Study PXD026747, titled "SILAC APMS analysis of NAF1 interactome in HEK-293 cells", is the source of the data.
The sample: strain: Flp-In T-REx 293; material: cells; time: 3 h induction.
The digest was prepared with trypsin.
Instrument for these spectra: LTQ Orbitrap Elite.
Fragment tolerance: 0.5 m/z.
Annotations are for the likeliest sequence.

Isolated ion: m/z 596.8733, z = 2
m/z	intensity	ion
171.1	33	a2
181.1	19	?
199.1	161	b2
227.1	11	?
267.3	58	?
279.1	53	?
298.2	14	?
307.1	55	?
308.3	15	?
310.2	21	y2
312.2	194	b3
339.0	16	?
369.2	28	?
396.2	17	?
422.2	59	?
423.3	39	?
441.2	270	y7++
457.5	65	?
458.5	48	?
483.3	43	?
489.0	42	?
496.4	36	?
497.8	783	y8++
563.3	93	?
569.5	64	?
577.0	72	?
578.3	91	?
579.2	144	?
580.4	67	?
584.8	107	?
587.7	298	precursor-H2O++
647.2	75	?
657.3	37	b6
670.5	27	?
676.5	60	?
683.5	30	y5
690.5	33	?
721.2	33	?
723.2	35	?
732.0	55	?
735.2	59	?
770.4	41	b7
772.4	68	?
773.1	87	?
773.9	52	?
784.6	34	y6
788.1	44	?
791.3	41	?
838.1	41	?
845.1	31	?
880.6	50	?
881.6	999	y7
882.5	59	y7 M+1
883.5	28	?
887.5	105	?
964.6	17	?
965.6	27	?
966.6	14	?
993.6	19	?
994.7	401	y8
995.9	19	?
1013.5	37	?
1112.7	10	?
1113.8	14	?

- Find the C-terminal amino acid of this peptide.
  Arginine, written R.

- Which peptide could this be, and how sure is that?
  VVLPTFILER(+6.02) (confidence 0.99)

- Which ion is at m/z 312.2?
  What appears at m/z 312.2 is b3, namely the first 3 residues (VVL), charge 1+.

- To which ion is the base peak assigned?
  The signal at m/z 881.6 is annotated y7: the last 7 residues (PTFILER), charge 1+.

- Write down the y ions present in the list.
  y2, y5, y6, y7 and y8.